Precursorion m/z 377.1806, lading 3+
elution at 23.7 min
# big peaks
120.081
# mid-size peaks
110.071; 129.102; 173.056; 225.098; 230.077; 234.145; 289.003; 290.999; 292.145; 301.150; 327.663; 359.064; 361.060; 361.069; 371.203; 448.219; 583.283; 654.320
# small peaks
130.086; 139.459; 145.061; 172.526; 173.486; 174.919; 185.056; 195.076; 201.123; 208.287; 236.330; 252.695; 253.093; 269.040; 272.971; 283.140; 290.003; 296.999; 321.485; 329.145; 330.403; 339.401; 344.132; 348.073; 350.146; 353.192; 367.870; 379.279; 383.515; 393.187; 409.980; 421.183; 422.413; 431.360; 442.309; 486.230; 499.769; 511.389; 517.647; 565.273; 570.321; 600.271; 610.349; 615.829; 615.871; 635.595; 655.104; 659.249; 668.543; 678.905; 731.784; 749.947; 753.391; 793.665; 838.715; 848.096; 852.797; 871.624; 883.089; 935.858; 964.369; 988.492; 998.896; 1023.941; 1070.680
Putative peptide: HEQGLM[Oxidation]EAAK 0.50 or other 0.50
Neutral mass: 1128.520 Da
Marked peaks: 110.07 (imm. H), 129.10 (y1-H2O), 130.09 (y1-NH3), 201.12 (y2-NH3), 283.14 (b5++), 421.18 (b7++), 565.27 (b5)

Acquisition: The sample originates from Chlamydomonas reinhardtii. Sample details: material: soluble secretome of mating gametes; extract: SDS-PAGE gel slice, tryptic digest. The proteins underwent trypsin digestion. Which instrument? Orbitrap Fusion.